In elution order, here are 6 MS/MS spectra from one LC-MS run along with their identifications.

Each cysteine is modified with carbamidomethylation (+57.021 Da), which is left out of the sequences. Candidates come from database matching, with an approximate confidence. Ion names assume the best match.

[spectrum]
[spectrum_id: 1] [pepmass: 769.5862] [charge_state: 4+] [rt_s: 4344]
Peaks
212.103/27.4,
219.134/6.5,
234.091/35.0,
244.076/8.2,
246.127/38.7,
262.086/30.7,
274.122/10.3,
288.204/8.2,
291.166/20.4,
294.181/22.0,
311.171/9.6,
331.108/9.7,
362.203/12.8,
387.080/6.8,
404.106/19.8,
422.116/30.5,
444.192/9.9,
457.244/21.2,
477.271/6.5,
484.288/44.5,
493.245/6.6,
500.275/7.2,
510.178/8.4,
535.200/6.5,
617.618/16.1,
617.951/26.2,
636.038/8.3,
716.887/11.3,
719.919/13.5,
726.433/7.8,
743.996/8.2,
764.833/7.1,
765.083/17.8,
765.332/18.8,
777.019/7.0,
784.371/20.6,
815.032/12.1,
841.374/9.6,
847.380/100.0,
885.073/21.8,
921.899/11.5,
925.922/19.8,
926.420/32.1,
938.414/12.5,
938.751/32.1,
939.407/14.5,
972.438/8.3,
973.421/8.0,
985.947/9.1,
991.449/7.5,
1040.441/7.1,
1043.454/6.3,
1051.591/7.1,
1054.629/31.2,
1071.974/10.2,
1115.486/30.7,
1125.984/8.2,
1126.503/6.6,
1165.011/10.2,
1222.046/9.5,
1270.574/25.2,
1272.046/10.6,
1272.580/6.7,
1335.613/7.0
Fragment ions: 291.166 (y3), 362.203 (y4), 784.371 (y13 2+), 921.899 (y15 2+), 985.947 (y16 2+), 1043.454 (y17 2+), 1071.974 (y18 2+), 1115.486 (y19 2+), 743.996 (y19 3+), 1165.011 (y20 2+), 777.019 (y20 3+), 1222.046 (y21 2+), 815.032 (y21 3+), 1270.574 (y22 2+), 847.380 (y22 3+), 885.073 (y23 3+), 938.414 (y24 3+), 262.086 (b2), 422.116 (b3), 535.200 (b4), 244.076 (b2-H2O), 404.106 (b3-H2O), 234.091 (a2), 764.833 (precursor-H2O 4+), 765.083 (precursor-NH3 4+), 212.103 (internal PN), 246.127 (internal CL-CO), 274.122 (internal CL), 311.171 (internal PNV), 765.332 (precursor-NH3 4+ iso1), 938.751 (y24 3+ iso1)
Assignment: CTCLPNVSGDKCDTCRPEYWNVASGK with an M+1 precursor
Reliability: secure
Alternatives: none found
Order taken from the database: C1-T2, C12-D13, T14-V22, S24-K26

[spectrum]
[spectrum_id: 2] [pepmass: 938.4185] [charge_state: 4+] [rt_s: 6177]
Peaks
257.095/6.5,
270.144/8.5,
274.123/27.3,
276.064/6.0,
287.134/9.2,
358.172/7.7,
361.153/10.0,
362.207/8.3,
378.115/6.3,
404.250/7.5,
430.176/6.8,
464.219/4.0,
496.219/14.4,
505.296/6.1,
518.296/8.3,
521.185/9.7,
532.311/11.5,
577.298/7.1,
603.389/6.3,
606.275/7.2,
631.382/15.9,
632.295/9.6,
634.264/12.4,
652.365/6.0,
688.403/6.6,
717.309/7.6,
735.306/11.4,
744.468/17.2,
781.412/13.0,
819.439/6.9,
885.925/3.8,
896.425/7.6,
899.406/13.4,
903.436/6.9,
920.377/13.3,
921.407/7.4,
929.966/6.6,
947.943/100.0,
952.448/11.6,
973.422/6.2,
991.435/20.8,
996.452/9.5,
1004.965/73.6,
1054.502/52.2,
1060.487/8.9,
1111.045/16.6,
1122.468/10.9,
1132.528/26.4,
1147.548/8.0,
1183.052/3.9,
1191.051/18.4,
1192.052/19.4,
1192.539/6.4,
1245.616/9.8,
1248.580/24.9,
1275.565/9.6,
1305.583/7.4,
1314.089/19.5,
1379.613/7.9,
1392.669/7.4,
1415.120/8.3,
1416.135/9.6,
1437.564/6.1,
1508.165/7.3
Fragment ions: 404.250 (y3), 505.296 (y4), 652.365 (y5), 781.412 (y6), 896.425 (y7), 1275.565 (y10), 899.406 (y15 2+), 947.943 (y16 2+), 632.295 (y16 3+), 1004.965 (y17 2+), 1054.502 (y18 2+), 1111.045 (y19 2+), 1191.051 (y20 2+), 1248.580 (y21 2+), 1314.089 (y22 2+), 1379.613 (y23 2+), 1415.120 (y24 2+), 274.123 (b2), 361.153 (b3), 521.185 (b4), 634.264 (b5), 735.306 (b6), 991.435 (b9), 1122.468 (b10), 996.452 (y17-NH3 2+), 1305.583 (y22-NH3 2+), 717.309 (b6-H2O), 973.422 (b9-H2O), 606.275 (a5), 276.064 (internal DC), 287.134 (internal TGQ), 358.172 (internal TGQA), 378.115 (internal MMD)
Assignment: LCSCITGQAMMDCLVNPPRPGDESYDEFTKEK with an M+2 precursor
Reliability: secure
Alternatives: none found
Order taken from the database: L1-C2, G7-Q8, P18-D22, E23-Y25, K30-K32

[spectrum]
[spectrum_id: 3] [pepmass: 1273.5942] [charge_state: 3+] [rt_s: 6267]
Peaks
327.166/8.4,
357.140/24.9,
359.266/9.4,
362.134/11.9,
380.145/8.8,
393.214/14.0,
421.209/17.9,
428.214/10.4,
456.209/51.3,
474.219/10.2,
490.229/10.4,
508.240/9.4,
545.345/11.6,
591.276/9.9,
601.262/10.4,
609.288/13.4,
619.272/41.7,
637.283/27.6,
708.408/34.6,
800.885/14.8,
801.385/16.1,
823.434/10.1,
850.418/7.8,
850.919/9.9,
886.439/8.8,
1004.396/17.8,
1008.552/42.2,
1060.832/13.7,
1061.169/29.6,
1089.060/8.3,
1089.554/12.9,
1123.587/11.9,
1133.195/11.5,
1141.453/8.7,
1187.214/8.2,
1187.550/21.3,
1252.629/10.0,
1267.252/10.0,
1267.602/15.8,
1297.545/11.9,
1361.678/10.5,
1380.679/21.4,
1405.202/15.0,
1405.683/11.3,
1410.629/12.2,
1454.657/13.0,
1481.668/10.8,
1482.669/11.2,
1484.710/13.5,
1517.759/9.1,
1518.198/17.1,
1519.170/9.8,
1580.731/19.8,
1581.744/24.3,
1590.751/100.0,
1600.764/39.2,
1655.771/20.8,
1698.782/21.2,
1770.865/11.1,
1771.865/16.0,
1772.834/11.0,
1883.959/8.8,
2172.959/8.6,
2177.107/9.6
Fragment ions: 359.266 (y3), 545.345 (y4), 708.408 (y5), 823.434 (y6), 1008.552 (y8), 1123.587 (y9), 1252.629 (y10), 1380.679 (y12), 1600.764 (y14), 800.885 (y14 2+), 850.418 (y15 2+), 1770.865 (y16), 1883.959 (y17), 2177.107 (y20), 1089.060 (y20 2+), 1484.710 (y27 2+), 1590.751 (y29 2+), 1698.782 (y31 2+), 1187.214 (y32 3+), 421.209 (b4), 508.240 (b5), 637.283 (b6), 1581.744 (y29-H2O 2+), 490.229 (b5-H2O), 619.272 (b6-H2O), 393.214 (a4), 609.288 (a6), 1267.252 (precursor-NH3 3+), 362.134 (internal YSE-H2O), 380.145 (internal YSE), 801.385 (y14 2+ iso1), 850.919 (y15 2+ iso1), 1089.554 (y20 2+ iso1), 1187.550 (y32 3+ iso1), 1771.865 (y16 iso1)
Assignment: TGVYSEPDCSSTQLDHGVLAVGYGAEDGKDYWLVK with an M+2 precursor
Reliability: secure
Alternatives: none found
Order taken from the database: T1-V3, P7-D8, C9-D15, H16-V18, G22-Y23, G24-A25, G28-K29, L33-K35

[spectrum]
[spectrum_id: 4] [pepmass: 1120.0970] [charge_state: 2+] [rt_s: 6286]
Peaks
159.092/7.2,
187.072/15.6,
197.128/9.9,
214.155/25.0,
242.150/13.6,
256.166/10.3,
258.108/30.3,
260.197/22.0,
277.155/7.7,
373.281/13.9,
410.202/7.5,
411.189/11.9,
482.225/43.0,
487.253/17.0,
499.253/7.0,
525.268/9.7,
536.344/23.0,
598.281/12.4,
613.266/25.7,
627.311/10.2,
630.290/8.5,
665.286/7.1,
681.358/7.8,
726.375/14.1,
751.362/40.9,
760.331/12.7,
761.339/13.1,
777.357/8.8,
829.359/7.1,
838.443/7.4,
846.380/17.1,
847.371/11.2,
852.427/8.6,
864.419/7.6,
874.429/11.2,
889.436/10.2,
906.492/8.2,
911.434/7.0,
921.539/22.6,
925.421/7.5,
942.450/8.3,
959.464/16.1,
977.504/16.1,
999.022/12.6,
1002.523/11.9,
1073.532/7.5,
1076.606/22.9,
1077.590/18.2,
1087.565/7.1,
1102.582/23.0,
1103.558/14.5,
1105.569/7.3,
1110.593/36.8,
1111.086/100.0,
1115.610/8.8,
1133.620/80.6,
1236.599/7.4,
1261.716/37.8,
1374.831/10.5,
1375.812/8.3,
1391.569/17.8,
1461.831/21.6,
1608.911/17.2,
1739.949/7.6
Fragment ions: 260.197 (y2), 373.281 (y3), 536.344 (y4), 921.539 (y8), 1133.620 (y10), 1261.716 (y11), 1461.831 (y13), 1608.911 (y14), 1739.949 (y15), 999.022 (y18 2+), 242.150 (b2), 499.253 (b5), 630.290 (b6), 777.357 (b7), 1105.569 (b10), 1115.610 (y10-H2O), 410.202 (b4-H2O), 411.189 (b4-NH3), 482.225 (b5-NH3), 613.266 (b6-NH3), 760.331 (b7-NH3), 846.380 (b8-H2O), 847.371 (b8-NH3), 959.464 (b9-H2O), 1087.565 (b10-H2O), 214.155 (a2), 1110.593 (precursor-H2O 2+), 1111.086 (precursor-NH3 2+), 187.072 (internal GE), 258.108 (internal GEA), 277.155 (internal YL), 598.281 (internal PDTGQV), 761.339 (b7-NH3 iso1)
Assignment: QIGEAMFSIKPDTGQVYLIK with an M+1 precursor
Reliability: secure
Alternatives: none found
Order taken from the database: Q1-I2, G3-A5, S8-I9, P11-D12, T13-V16, I19-K20

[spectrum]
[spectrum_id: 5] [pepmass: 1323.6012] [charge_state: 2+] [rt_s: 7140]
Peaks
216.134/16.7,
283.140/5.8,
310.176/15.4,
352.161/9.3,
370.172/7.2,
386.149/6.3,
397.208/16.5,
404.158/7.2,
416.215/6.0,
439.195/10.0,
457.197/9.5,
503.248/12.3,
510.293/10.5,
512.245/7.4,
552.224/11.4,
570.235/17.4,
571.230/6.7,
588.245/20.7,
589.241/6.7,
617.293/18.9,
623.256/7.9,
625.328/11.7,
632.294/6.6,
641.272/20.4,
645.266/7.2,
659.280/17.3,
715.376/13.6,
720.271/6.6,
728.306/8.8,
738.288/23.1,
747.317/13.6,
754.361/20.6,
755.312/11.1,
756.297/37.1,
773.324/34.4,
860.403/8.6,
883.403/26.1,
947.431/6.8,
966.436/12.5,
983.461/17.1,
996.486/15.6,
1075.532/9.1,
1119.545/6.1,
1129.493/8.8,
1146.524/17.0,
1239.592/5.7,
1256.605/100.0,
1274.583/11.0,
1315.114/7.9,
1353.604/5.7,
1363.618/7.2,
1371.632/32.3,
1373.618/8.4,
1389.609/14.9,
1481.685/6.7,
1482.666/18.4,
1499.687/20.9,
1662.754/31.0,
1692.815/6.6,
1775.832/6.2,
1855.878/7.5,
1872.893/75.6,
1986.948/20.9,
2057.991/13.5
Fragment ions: 310.176 (y2), 397.208 (y3), 510.293 (y4), 754.361 (y6), 883.403 (y7), 996.486 (y8), 1256.605 (y10), 1371.632 (y11), 1499.687 (y12), 1662.754 (y13), 1775.832 (y14), 1872.893 (y15), 1986.948 (y16), 283.140 (b4), 370.172 (b5), 588.245 (b7), 659.280 (b8), 773.324 (b9), 983.461 (b11), 1146.524 (b12), 1274.583 (b13), 1389.609 (b14), 1481.685 (y12-H2O), 1482.666 (y12-NH3), 1855.878 (y15-NH3), 352.161 (b5-H2O), 439.195 (b6-H2O), 570.235 (b7-H2O), 641.272 (b8-H2O), 755.312 (b9-H2O), 756.297 (b9-NH3), 966.436 (b11-NH3), 1129.493 (b12-NH3), 216.134 (internal SK), 404.158 (internal SMAN), 503.248 (internal PYLE), 617.293 (internal PLYQD), 632.294 (internal PYLEE), 747.317 (internal PYLEED)
Assignment: AGGPSSMANPLYQDPYLEEDLSKY with an M+1 precursor
Reliability: secure
Alternatives: none found
Order taken from the database: A1-P4, S6-M7, P15-Y16, E19-D20, K23-Y24

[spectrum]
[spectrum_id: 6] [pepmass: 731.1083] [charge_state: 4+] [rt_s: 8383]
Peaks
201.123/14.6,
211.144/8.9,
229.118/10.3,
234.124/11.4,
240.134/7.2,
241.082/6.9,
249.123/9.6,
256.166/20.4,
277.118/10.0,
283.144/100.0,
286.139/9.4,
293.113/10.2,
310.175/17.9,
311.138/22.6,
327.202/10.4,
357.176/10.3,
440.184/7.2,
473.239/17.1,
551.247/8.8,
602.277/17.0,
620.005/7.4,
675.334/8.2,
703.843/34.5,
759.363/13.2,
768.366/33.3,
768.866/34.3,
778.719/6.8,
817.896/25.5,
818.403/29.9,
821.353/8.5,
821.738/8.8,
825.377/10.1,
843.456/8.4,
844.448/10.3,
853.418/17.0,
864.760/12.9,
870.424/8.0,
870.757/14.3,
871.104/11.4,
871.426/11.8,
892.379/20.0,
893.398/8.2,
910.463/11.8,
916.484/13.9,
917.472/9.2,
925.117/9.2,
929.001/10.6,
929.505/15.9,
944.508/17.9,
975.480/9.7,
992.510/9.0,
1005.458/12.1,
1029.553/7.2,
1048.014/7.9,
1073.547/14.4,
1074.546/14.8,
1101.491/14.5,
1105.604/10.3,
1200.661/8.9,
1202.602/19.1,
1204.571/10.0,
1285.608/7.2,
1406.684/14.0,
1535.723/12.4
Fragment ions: 310.175 (y2), 473.239 (y3), 602.277 (y4), 843.456 (y6), 944.508 (y7), 1073.547 (y8), 1202.602 (y9), 675.334 (y10 2+), 1406.684 (y11), 703.843 (y11 2+), 1535.723 (y12), 768.366 (y12 2+), 817.896 (y13 2+), 853.418 (y14 2+), 1048.014 (y17 2+), 870.424 (y21 3+), 311.138 (b2), 440.184 (b3), 825.377 (b6), 1101.491 (b8), 551.247 (b8 2+), 1285.608 (b10), 357.176 (y5-NH3 2+), 759.363 (y12-H2O 2+), 283.144 (a2), 201.123 (internal VE-CO), 229.118 (internal VE), 249.123 (internal FE-CO), 277.118 (internal FE), 286.139 (internal VEG), 293.113 (internal YE), 768.866 (y12 2+ iso1), 818.403 (y13 2+ iso1), 870.757 (y21 3+ iso1), 1074.546 (y8 iso1)
Assignment: FYEEQKFELAVEGFEETLKEYYK with an M+2 precursor
Reliability: secure
Alternatives: none found
Order taken from the database: F1-Y2, E4-K6, F7-E8, L18-K19, Y22-K23

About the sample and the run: Organism: Nematostella vectensis. Eggs dejellied with cysteine; lysis in 8 M urea/ammonium bicarbonate, DTT/iodoacetamide, trypsin digestion, C18 StageTip desalting; nanoUHPLC 180-min gradient on 50 cm PepMap C18, Q Exactive Plus, data-dependent top-15 HCD. Protease: trypsin. The method of fragmentation was HCD.